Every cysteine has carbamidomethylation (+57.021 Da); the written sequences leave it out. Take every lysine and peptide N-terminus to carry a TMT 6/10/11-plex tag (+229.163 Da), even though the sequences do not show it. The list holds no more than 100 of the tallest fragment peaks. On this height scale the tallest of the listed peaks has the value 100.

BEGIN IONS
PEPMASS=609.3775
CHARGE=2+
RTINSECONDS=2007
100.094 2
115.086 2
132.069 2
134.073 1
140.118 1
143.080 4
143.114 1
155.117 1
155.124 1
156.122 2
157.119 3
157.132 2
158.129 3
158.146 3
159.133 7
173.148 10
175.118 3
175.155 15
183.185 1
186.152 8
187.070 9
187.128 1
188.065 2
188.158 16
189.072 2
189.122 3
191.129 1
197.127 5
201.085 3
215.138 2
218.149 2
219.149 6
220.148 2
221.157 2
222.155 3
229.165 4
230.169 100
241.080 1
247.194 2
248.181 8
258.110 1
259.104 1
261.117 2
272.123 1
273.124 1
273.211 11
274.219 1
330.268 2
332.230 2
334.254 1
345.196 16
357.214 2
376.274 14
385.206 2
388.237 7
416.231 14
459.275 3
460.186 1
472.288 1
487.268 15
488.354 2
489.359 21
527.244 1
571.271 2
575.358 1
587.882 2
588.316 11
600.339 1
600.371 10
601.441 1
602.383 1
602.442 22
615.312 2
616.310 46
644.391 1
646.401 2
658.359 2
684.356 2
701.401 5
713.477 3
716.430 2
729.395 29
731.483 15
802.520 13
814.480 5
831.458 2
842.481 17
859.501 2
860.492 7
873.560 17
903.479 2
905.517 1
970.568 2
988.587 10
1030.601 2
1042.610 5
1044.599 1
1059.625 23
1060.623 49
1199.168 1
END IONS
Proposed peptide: DAAEILK (35%) / DAAELLK (30%) / DAAELIK (30%)
Leucine and isoleucine cannot be told apart here.
Assignments (best match):
- 230.169: cleaved tag
- 616.310: b4
- 729.395: b5
- 602.442: y3
- 489.359: y2
- 842.481: b6
- 873.560: y6
- 345.196: b1
- 487.268: b3
- 731.483: y4
- 416.231: b2
- 376.274: y1
- 802.520: y5
- 588.316: a4
- 600.371: p-H2O 2+
- 388.237: a2
- 814.480: a6
- 701.401: a5
- 459.275: a3
- 713.477: y4-H2O
- 385.206: internal AAEI
- 272.123: internal AAE

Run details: The sample: organism: Haematococcus pluvialis; material: extracellular vesicles from culture medium; treatment: high light (350 µmol/m2/s) and sodium acetate (45 mM) stress; extract: exosome protein extraction kit, tryptic peptides; method: TMT labelling, HPLC fractionation, LC-MS/MS. Digestion protease: trypsin.